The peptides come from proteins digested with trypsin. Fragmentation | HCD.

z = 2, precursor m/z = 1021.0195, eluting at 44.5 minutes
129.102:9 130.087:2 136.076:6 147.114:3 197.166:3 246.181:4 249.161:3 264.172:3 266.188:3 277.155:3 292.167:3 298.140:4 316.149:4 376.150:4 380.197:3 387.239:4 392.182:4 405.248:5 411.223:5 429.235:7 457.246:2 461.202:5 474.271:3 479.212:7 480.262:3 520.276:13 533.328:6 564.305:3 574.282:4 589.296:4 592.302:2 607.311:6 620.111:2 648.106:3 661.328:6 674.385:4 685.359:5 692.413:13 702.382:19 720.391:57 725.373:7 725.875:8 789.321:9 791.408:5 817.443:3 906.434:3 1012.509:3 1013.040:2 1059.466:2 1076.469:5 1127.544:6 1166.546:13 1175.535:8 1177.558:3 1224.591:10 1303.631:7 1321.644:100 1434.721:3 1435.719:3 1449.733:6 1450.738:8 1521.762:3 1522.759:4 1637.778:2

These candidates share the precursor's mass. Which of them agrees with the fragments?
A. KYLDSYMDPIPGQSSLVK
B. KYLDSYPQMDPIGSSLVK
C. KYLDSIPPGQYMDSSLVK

KYLDSIPPGQYMDSSLVK, listed as C.

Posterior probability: 99%
Annotation: y(1) = 147.11, y(2) = 246.18, y(5) = 533.33, y(10) = 1127.54, y(11) = 1224.59, y(12) = 1321.64, y(12)^2 = 661.33, y(13) = 1434.72, y(14) = 1521.76, b(2) = 292.17, b(3) = 405.25, b(4) = 520.28, b(5) = 607.31, b(6) = 720.39, b(7) = 817.44, y(1)-H2O = 129.10, y(1)-NH3 = 130.09, y(12)-H2O = 1303.63, b(3)-H2O = 387.24, b(5)-H2O = 589.30, b(6)-H2O = 702.38, a(2) = 264.17, precursor-NH3^2 = 1012.51, int(YL-CO) = 249.16, int(YL) = 277.16, int(LDS-H2O) = 298.14, int(LDS) = 316.15, int(YLD) = 392.18, int(LDSI) = 429.24, int(YLDS) = 479.21, Y immonium = 136.08, y(13) M+1 = 1435.72, y(14) M+1 = 1522.76